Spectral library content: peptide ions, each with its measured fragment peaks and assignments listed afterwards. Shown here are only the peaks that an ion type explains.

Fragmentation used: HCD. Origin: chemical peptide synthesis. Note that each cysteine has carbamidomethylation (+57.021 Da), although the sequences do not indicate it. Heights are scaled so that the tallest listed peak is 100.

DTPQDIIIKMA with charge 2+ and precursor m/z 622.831
[104.053] 2 <Imm-M>;
[189.087] 7 <a2>;
[217.082] 7 <b2>;
[221.095] 9 <y2>;
[226.118] 5 <internal PQ>;
[242.186] 2 <internal IK>;
[341.145] 4 <internal PQD>;
[349.190] 14 <y3>;
[355.270] 1 <internal IIK>;
[454.230] 2 <internal PQDI>;
[462.274] 5 <y4>;
[503.783] 1 <b9-H2O²⁺>;
[506.281] 3 <y9-NH3²⁺>;
[514.794] 100 <y9²⁺>;
[557.221] 1 <b5>;
[567.314] 3 <internal PQDII>;
[575.358] 5 <y5>;
[613.823] 6 <prec-H2O²⁺>;
[652.293] 3 <b6-H2O>;
[670.304] 5 <b6>;
[680.397] 5 <internal PQDIII>;
[688.441] 2 <y6>;
[765.377] 5 <b7-H2O>;
[783.388] 6 <b7>;
[803.468] 6 <y7>;
[878.461] 3 <b8-H2O>;
[896.472] 8 <b8>;
[931.528] 2 <y8>;
[1024.565] 1 <b9>;
[1028.580] 14 <y9>
Posterior probability: 99%